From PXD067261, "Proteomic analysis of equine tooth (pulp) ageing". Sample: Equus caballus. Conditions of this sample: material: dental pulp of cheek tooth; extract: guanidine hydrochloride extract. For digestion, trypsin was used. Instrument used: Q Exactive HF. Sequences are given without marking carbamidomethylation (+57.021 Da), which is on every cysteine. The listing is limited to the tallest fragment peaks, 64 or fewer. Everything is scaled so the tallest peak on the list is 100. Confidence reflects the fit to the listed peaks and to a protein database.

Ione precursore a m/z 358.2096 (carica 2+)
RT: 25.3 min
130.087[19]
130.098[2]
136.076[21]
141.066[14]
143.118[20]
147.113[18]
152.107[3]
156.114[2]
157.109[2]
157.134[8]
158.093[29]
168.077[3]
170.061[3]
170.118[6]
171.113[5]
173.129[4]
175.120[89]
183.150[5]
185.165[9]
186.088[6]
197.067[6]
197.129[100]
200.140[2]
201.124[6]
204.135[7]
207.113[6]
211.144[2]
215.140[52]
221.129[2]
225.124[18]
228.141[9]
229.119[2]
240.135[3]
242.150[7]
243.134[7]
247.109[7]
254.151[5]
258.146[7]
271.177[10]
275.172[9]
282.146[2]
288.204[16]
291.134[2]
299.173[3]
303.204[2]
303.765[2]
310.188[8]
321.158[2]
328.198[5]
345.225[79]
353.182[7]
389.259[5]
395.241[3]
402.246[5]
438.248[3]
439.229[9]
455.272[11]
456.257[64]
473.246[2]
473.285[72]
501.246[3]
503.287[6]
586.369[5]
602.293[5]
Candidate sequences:
1. ELAGAVR, high, 98%
Modifications: none
Theoretical neutral mass: 714.4024 Da
Precursor error: +3.1 ppm
Explained intensity: 55%
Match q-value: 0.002
Protein match: NAD-dependent protein deacetylase sirtuin-7 (SIRT7, A0A9L0SPM6)
Position in protein: 72-78
Species: Equus caballus
Interpreted peaks: y1+ +R at 175.120; y3+ +AV at 345.225; y4+ +G at 402.246; y5+ +A at 473.285; y6+ +L at 586.369; b2+ +EL at 243.134; y1-H2O+ at 157.109; y1-NH3+ at 158.093; y3-NH3+ at 328.198; y5-NH3+ at 456.257; b2-H2O+ at 225.124; b4-H2O+ at 353.182; a2+ at 215.140; int(AV-CO) at 143.118; int(AV) at 171.113; int(LAG) at 242.150; int(AGAV) at 299.173